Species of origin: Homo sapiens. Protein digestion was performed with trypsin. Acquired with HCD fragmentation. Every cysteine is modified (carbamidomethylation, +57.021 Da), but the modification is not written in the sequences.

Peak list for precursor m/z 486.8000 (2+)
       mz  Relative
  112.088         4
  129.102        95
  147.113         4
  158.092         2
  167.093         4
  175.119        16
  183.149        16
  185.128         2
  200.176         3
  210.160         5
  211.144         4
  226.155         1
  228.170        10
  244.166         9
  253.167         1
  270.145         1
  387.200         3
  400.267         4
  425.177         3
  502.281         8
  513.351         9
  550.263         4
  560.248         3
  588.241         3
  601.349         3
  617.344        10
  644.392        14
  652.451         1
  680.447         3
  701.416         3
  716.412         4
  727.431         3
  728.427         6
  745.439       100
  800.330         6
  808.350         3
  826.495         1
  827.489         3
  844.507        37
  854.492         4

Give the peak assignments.
147.113 [y1 +K] | 244.166 [y2 +P] | 400.267 [y3 +R] | 513.351 [y4 +L] | 644.392 [y5 +M] | 745.439 [y6 +T] | 844.507 [y7 +V] | 228.170 [b2 +KV] | 826.495 [b7] | 129.102 [y1-H2O] | 226.155 [y2-H2O] | 727.431 [y6-H2O] | 827.489 [y7-NH3] | 210.160 [b2-H2O] | 211.144 [b2-NH3] | 200.176 [a2] | 502.281 [int TMLR] | 112.088 [immonium R-NH3]

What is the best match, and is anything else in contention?
KVTMLRPK (90%)